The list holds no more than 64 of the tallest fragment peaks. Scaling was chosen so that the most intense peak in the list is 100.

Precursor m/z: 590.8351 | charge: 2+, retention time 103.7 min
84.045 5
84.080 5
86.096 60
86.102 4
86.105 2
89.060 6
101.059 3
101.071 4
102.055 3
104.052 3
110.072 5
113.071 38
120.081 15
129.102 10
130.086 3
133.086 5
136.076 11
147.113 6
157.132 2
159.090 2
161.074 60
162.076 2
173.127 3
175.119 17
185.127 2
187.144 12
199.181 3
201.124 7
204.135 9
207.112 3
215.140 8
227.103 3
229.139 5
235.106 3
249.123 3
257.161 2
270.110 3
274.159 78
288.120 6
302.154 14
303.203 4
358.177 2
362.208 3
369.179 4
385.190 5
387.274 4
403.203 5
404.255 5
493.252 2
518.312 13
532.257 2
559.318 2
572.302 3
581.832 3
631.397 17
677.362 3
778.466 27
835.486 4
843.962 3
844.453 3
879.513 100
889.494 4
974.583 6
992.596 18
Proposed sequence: [Carbamidomethyl]-MLTFLMLVR
Confidence: 90%
Also possible: -
Mods: carbamidomethylation on the N-terminus
Formula: C54H93N13O12S2
Calculated mass: 1179.6508 Da
Precursor error: +4.1 ppm
Matched intensity: 71%
Source protein: Cullin-associated NEDD8-dissociated protein 1 (CAND1, Q86VP6)
Location: 1121-1129
Precursor neutral mass: 1179.656 Da
Identified fragments: 86.096 Imm-L/I, 104.052 Imm-M, 120.081 Imm-F, 161.074 a1, 162.076 a1 isotope, 175.119 y1, 187.144 internal LT-CO, 215.140 internal LT, 249.123 internal TF, 257.161 y2-NH3, 274.159 a2, 302.154 b2, 362.208 internal LTF, 385.190 b3-H2O, 387.274 y3, 403.203 b3, 493.252 internal TFLM, 518.312 y4, 532.257 b4-H2O, 581.832 parent-H2O 2+, 631.397 y5, 778.466 y6, 879.513 y7, 974.583 y8-H2O, 992.596 y8

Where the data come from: Taxon: Homo sapiens. The sample: material: anti-Flag immunoprecipitate from whole-cell lysate; extract: Flag affinity pull-down, SDS-PAGE gel bands. The protease used was trypsin. Instrument: Q Exactive HF (fragmentation by HCD).